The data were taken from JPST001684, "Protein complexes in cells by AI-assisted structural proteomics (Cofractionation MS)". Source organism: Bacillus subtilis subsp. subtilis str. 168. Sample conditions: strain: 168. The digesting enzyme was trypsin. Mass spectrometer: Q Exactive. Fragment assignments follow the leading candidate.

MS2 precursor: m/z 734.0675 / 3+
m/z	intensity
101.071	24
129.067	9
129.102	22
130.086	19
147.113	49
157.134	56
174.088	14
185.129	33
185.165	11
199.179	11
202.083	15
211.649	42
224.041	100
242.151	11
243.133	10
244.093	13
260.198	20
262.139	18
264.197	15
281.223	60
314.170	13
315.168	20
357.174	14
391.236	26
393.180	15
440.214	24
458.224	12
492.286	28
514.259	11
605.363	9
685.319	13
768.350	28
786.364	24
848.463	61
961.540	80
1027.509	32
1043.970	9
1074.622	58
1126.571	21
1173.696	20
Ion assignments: 147.113 -> y1, 260.198 -> y2, 391.236 -> y3, 492.286 -> y4, 605.363 -> y5, 848.463 -> y7, 961.540 -> y8, 1074.622 -> y9, 1173.696 -> y10, 185.129 -> b2, 314.170 -> b3, 685.319 -> b6, 786.364 -> b7, 1027.509 -> b9, 1126.571 -> b10, 129.102 -> y1-H2O, 130.086 -> y1-NH3, 768.350 -> b7-H2O, 157.134 -> a2, 242.151 -> int(LQ), 243.133 -> int(IE), 244.093 -> int(NE), 458.224 -> int(NETL), 101.071 -> imm Q
First choice: AIEQNETLQVLLDQLTMLK (prob. 0.99)
PTMs: none
Explained intensity: 64%
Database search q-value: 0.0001
From protein: Rifampicin phosphotransferase (rph, O34309)
Neutral mass: 2199.181 Da